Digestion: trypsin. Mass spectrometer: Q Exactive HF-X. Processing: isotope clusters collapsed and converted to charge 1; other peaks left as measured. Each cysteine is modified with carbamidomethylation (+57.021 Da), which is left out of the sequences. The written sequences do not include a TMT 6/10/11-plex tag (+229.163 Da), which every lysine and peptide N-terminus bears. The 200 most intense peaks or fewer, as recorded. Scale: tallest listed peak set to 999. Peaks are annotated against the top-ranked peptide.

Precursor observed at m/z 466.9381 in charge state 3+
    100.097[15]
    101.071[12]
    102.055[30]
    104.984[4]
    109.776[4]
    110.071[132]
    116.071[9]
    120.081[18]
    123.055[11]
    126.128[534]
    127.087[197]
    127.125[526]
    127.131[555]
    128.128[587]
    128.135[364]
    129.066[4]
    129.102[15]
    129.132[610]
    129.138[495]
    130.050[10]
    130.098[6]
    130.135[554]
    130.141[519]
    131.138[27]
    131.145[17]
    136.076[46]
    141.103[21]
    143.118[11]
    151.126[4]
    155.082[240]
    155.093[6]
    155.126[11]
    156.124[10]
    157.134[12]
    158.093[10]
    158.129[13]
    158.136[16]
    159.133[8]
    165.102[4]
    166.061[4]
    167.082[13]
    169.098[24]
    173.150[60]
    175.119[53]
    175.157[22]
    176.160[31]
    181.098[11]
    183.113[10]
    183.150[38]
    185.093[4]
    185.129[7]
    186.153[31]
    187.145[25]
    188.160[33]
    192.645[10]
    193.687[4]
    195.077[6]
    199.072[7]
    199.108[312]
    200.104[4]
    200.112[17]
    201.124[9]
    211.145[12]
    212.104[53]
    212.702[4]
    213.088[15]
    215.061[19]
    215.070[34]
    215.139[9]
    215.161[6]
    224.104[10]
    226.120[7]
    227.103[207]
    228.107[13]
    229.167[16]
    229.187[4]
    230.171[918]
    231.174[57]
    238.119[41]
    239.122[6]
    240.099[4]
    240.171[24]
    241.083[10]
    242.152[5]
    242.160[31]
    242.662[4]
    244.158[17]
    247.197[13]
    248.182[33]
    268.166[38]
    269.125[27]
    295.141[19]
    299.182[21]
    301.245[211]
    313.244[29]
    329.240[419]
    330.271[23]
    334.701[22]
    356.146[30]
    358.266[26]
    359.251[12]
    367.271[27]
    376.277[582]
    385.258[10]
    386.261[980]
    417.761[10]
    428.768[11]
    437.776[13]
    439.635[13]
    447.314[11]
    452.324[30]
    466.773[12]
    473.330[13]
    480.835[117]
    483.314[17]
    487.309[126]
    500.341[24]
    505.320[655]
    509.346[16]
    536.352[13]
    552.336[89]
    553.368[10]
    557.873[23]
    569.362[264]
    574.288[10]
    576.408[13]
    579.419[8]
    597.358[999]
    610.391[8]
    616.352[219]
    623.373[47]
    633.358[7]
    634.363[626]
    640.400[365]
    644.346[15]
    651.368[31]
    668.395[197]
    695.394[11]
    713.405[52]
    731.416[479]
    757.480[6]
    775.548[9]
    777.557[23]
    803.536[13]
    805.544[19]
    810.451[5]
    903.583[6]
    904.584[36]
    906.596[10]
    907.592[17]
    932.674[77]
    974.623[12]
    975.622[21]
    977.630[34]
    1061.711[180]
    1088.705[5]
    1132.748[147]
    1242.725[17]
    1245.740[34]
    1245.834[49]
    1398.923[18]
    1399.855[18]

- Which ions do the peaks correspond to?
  {"376.277": "y1 +K", "505.320": "y2 +E", "634.363": "y3 +E", "731.416": "y4 +P", "329.240": "b1 +V", "386.261": "b2 +G", "483.314": "b3 +P", "597.358": "b4 +N", "668.395": "b5 +A", "359.251": "y1-NH3", "487.309": "y2-H2O", "244.158": "y2-H2O^2+", "616.352": "y3-H2O", "713.405": "y4-H2O", "651.368": "b5-NH3", "301.245": "a1", "358.266": "a2", "569.362": "a4", "640.400": "a5", "127.087": "internal GP-CO", "141.103": "internal AP-CO", "155.082": "internal GP", "169.098": "internal AP", "199.108": "internal PE-CO", "212.104": "internal PN", "227.103": "internal PE", "269.125": "internal GPN", "356.146": "internal PEE", "102.055": "E immonium", "230.171": "intact tag", "126.128": "tag reporter", "127.125": "tag reporter", "127.131": "tag reporter", "128.128": "tag reporter", "128.135": "tag reporter", "129.132": "tag reporter", "129.138": "tag reporter", "130.135": "tag reporter", "130.141": "tag reporter", "131.138": "tag reporter", "131.145": "tag reporter", "200.112": "internal PE-CO 13C", "228.107": "internal PE 13C", "231.174": "intact tag 13C"}

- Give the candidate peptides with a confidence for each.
  VGPNAPEEK [99%]

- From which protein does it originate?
  Fragile X messenger ribonucleoprotein 1 (FMR1, Q06787), residues 345 to 353.

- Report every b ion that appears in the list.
  b1, b2, b3, b4 and b5.

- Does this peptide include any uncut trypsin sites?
  Missed sites: 0.

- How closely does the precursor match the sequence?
  Compared with the calculated m/z (466.9380), the error amounts to +0.3 ppm.